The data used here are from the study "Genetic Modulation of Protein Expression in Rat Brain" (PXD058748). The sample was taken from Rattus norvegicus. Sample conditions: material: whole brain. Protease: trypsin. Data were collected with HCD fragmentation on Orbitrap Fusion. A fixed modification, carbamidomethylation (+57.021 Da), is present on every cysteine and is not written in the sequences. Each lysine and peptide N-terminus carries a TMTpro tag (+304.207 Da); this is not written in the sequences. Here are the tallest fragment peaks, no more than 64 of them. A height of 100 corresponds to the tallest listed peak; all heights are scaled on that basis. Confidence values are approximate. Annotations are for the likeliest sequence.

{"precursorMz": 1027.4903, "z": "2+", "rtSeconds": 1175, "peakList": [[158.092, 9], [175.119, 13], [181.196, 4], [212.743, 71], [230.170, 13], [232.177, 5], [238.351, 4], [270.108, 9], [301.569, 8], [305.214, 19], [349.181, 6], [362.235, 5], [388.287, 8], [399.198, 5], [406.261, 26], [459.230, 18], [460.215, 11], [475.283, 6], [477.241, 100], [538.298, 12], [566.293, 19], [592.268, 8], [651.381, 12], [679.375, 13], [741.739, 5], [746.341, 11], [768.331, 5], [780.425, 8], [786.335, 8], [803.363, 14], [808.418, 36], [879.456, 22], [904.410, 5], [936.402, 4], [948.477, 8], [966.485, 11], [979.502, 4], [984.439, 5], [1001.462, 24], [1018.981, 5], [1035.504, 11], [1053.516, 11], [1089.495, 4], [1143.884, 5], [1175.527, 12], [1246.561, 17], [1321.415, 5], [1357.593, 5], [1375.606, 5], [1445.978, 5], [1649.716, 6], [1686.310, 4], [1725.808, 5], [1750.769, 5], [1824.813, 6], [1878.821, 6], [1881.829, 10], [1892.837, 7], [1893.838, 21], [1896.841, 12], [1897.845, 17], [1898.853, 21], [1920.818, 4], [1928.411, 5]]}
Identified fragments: {"y1 +R": 175.119, "y3 +SS": 349.181, "y4 +Q": 477.241, "y5 +D": 592.268, "y7 +PG": 746.341, "y8 +G": 803.363, "y9 +T": 904.410, "y10 +P": 1001.462, "y12 +SS": 1175.527, "y13 +A": 1246.561, "y14 +E": 1375.606, "b1 +T": 406.261, "b2 +C": 566.293, "b3 +L": 679.375, "b4 +E": 808.418, "b5 +A": 879.456, "b6 +S": 966.485, "b7 +S": 1053.516, "y1-NH3": 158.092, "y4-H2O": 459.230, "y4-NH3": 460.215, "y8-NH3": 786.335, "y10-NH3": 984.439, "y14-H2O": 1357.593, "b6-H2O": 948.477, "b7-H2O": 1035.504, "a2": 538.298, "a3": 651.381, "a4": 780.425, "precursor-NH3++": 1018.981, "internal PGD": 270.108, "intact tag": 305.214}
Shortlist: {"TCLEASSPTGPGDQSSR": "99%"}
Mods: only the fixed ones
Calculated mass: 2052.9707 Da
Mass error: -2.3 ppm
Matched intensity: 63%
Backbone bonds with an ion: 14 of 16
Protein match: APC membrane recruitment protein 2 (Amer2, A0A0G2JWK6)
Taxon: Rattus norvegicus
Stretches of unproven order: P11-G12